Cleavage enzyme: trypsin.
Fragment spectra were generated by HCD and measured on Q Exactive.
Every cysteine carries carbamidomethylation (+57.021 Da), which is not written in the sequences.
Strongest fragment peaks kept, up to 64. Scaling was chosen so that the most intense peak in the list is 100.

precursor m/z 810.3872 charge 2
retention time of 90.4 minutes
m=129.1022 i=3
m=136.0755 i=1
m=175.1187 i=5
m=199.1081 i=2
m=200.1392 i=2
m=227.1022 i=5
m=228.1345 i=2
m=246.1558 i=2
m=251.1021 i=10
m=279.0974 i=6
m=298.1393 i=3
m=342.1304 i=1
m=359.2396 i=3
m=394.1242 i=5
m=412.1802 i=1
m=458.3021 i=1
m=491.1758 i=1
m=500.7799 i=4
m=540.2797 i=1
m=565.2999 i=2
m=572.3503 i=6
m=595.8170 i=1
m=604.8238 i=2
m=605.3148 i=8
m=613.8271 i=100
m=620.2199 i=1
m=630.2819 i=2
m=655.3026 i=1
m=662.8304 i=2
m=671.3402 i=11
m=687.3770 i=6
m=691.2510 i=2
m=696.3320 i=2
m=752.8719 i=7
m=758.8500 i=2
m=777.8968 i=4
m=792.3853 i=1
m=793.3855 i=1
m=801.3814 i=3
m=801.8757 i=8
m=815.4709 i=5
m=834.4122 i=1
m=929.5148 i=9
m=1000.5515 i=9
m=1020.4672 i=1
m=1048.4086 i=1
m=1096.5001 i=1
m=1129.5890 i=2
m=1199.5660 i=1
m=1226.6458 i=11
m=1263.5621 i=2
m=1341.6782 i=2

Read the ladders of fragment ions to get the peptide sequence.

From precursor m/z 810.3872 and charge 2+, the neutral mass comes to 1618.760 Da.

The y series is read from the C-terminus and starts from water plus a proton (19.018):
y1 175.1187: +156.1009 = R
y2 246.1558: +71.0371 = A
y3 359.2396: +113.0838 = L/I
y5 572.3503: +213.1107 = a gap that may be G + R, or N + V (this step gives no order)
y6 687.3770: +115.0267 = D
y7 815.4709: +128.0939 = K
y8 929.5148: +114.0439 = N
y9 1000.5515: +71.0367 = A
y10 1129.5890: +129.0375 = E
y11 1226.6458: +97.0568 = P
y12 1341.6782: +115.0324 = D
The gap from the last y ion to the whole peptide (MH+) is 278.09, which corresponds to a gap that may be D + Y, or F + M, or M + M(+15.99) (this step gives no order)

In the b series, reading runs from the N-terminus and begins at a proton (1.007):
b2 279.0974: +278.0901 = a gap that may be D + Y, or F + M, or M + M(+15.99) (this step gives no order)
b3 394.1242: +115.0268 = D
b4 491.1758: +97.0516 = P
b5 620.2199: +129.0441 = E
b6 691.2510: +71.0311 = A

Partial sequence: [278.0901 Da]DPEANKD[213.1107 Da]LAR. Read L as L or I.

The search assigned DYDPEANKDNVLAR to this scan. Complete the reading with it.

- DY: calculated 278.090, observed 278.0901
- NV: calculated 213.111, observed 213.1107
Its calculated mass is 1618.759 Da, and the precursor gives 1618.760.

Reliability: firm
Fragment assignments: 175.1187 [y_1+], 246.1558 [y_2+], 359.2396 [y_3+], 572.3503 [y_5+], 687.3770 [y_6+], 815.4709 [y_7+], 929.5148 [y_8+], 1000.5515 [y_9+], 500.7799 [y_9++], 1129.5890 [y_10+], 565.2999 [y_10++], 1226.6458 [y_11+], 613.8271 [y_11++], 1341.6782 [y_12+], 671.3402 [y_12++], 752.8719 [y_13++], 279.0974 [b_2+], 394.1242 [b_3+], 491.1758 [b_4+], 620.2199 [b_5+], 691.2510 [b_6+], 604.8238 [y_11-H2O++], 605.3148 [y_11-NH3++], 662.8304 [y_12-NH3++], 251.1021 [a_2+], 801.3814 [precursor-H2O++], 801.8757 [precursor-NH3++], 199.1081 [internal PE-CO], 227.1022 [internal PE], 298.1393 [internal PEA], 342.1304 [internal DPE], 412.1802 [internal PEAN], 540.2797 [internal PEANK], 655.3026 [internal PEANKD], 136.0755 [immonium Y]